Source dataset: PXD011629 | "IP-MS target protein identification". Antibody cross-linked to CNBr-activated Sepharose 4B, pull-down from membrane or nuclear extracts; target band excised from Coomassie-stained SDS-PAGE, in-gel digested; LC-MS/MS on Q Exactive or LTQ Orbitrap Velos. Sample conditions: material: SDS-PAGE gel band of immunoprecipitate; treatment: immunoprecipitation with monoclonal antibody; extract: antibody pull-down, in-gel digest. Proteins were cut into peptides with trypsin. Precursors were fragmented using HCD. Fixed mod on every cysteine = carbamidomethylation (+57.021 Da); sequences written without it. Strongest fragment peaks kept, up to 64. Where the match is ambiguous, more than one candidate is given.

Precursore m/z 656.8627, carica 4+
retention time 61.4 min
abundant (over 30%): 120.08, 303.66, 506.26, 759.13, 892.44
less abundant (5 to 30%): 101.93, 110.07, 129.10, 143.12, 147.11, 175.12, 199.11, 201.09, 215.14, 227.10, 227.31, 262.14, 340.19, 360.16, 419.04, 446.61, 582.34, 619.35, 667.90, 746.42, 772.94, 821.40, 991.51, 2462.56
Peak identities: y1 +K = 147.11, y2 +D = 262.14, y4 +PF = 506.26, y5 +L = 619.35, y7 +DS = 821.40, y8 +A = 892.44, y9 +V = 991.51, b10 2+ = 582.34, y1-H2O = 129.10, b15-H2O 2+ = 772.94, int. EP-CO = 199.11, int. EP = 227.10, int. IEP = 340.19, int. PFD = 360.16, F immonium = 120.08
Call: KRIEPLSPELVAAASAVADSLPFDK, strong, 90%
PTMs: none
Share of listed intensity explained: 67%
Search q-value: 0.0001
From protein: Small ribosomal subunit protein mS31 (MRPS31, Q92665)
Protein's organism: Homo sapiens
Measured neutral mass: 2623.422 Da